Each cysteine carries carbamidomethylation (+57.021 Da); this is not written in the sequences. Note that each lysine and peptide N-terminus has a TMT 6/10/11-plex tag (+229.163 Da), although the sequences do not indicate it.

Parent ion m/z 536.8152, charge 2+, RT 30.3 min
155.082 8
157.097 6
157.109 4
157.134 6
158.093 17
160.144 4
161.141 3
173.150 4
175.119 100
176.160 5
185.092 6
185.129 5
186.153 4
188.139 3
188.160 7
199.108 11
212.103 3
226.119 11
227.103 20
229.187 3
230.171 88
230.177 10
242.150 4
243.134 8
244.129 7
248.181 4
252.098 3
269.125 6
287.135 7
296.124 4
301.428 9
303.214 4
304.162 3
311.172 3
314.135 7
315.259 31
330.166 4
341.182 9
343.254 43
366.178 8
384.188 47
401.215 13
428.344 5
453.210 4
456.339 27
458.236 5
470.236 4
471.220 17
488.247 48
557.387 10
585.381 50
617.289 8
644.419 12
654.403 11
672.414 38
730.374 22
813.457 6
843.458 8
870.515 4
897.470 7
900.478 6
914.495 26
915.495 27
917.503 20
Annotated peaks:
* 175.12 = y1 +R
* 304.16 = y2 +E
* 401.22 = y3 +P
* 488.25 = y4 +S
* 617.29 = y5 +E
* 730.37 = y6 +I
* 343.25 = b1 +I
* 456.34 = b2 +I
* 585.38 = b3 +E
* 672.41 = b4 +S
* 157.11 = y1-H2O
* 158.09 = y1-NH3
* 287.14 = y2-NH3
* 384.19 = y3-NH3
* 470.24 = y4-H2O
* 471.22 = y4-NH3
* 654.40 = b4-H2O
* 315.26 = a1
* 428.34 = a2
* 557.39 = a3
* 644.42 = a4
* 157.10 = internal SP-CO
* 185.09 = internal SP
* 199.11 = internal PE-CO
* 227.10 = internal PE
* 243.13 = internal IE
* 296.12 = internal ESP-H2O
* 314.14 = internal ESP
* 330.17 = internal IES
* 230.17 = tag ion
ID: IIESPER
Certainty: confident
PTMs: only the fixed ones
Elemental formula: C44[13C]4H82N11[15N]O15
Precursor error: +2.9 ppm
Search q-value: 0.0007
Protein: Disks large-associated protein 2 (Dlgap2, Q8BJ42)
Species: Mus musculus
Precursor neutral mass: 1071.616 Da

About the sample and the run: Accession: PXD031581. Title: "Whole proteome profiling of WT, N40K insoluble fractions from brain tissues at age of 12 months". The material is from Mus musculus. Insoluble proteome of hippocampus from 12-month-old wild-type and N40K transgenic mice (splicing-related Alzheimer's disease model) was profiled to find protein changes in insoluble fractions. Samples were TMT-multiplexed and fractionated by basic pH reverse-phase chromatography before LC-MS/MS. Recorded for this sample: run type: fraction series; material: hippocampus; time: 12 months of age; extract: RIPA-insoluble fraction (8 M urea, 2% SDS); tmt mix: wild type and N40K transgenic; fraction: 35. Enzymatic digestion was performed using trypsin. For these measurements the instrument was Q Exactive HF and fragmentation was done by HCD.